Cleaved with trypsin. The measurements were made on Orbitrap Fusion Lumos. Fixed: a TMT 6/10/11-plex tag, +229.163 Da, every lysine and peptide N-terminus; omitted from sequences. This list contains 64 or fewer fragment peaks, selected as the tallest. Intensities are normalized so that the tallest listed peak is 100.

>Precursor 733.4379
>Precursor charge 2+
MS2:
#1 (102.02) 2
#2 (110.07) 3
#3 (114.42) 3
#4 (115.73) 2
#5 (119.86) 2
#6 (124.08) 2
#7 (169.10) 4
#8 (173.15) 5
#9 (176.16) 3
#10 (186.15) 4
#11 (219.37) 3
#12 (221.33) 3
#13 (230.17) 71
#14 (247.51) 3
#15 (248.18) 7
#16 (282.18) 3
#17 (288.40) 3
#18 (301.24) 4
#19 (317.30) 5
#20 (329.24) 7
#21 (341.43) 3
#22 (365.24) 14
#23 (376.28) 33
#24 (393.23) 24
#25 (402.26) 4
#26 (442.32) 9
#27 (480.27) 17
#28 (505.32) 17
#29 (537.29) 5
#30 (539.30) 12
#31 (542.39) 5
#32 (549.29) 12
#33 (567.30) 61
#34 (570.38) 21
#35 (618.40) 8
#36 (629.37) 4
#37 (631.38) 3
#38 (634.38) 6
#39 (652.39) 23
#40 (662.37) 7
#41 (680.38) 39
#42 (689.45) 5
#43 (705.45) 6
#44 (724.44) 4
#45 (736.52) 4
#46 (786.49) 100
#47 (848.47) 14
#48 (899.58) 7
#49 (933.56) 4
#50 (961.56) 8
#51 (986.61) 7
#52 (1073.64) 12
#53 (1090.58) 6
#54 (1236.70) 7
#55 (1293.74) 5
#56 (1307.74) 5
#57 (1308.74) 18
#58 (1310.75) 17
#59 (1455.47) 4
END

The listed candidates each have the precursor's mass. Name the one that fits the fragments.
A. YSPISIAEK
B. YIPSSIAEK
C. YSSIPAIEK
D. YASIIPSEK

The answer is C.

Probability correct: 0.99
Annotated peaks: 376.28 is y1 | 505.32 is y2 | 618.40 is y3 | 786.49 is y5 | 899.58 is y6 | 986.61 is y7 | 1073.64 is y8 | 393.23 is b1 | 480.27 is b2 | 567.30 is b3 | 680.38 is b4 | 848.47 is b6 | 961.56 is b7 | 549.29 is b3-H2O | 662.37 is b4-H2O | 365.24 is a1 | 539.30 is a3 | 652.39 is a4 | 933.56 is a7 | 724.44 is p-H2O^2 | 169.10 is internal PA | 282.18 is internal IPA | 230.17 is tag ion